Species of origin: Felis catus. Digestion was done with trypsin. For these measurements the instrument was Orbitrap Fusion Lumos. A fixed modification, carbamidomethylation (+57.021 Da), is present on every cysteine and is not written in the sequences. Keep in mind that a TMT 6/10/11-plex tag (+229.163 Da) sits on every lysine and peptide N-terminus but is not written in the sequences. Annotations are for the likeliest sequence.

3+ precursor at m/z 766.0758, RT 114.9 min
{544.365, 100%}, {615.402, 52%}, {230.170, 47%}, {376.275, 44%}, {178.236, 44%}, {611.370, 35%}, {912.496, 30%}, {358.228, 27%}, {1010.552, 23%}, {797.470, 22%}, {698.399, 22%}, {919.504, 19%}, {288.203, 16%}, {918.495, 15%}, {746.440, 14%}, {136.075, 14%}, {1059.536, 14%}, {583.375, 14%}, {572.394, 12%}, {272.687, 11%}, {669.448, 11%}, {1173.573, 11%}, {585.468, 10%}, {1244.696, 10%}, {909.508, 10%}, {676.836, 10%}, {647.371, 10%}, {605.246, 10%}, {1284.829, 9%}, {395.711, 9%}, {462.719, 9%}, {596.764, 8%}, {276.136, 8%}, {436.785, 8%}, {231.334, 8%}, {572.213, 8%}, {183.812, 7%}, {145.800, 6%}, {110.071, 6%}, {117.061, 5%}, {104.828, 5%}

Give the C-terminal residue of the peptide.
That is lysine (K).

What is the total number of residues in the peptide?
18 residues in total.

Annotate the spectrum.
376.275	y1 +K
544.365	y3 +PA
272.687	y3++
615.402	y4 +A
746.440	y5 +M
909.508	y6 +Y
1010.552	y7 +T
358.228	b2 +GA
611.370	b5 +PGV
698.399	b6 +S
797.470	b7 +V
912.496	b8 +D
1059.536	b9 +M(+15.99)
1173.573	b10 +N
583.375	a5
136.075	imm Y
230.170	intact tag

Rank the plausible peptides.
1. GAPGVSVDM(+15.99)NITYMAPAK | very high

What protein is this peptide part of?
Thioesterase domain-containing protein (ACOT13, A0ABI7ZDU6), residues 78 to 95.

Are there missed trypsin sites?
Count: 0.

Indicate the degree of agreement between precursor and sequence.
Using the theoretical m/z of 766.0742, one obtains an error of +2.0 ppm.

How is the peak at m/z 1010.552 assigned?
At m/z 1010.552 the ion is y7, which denotes the last 7 residues (TYMAPAK), charge 1+.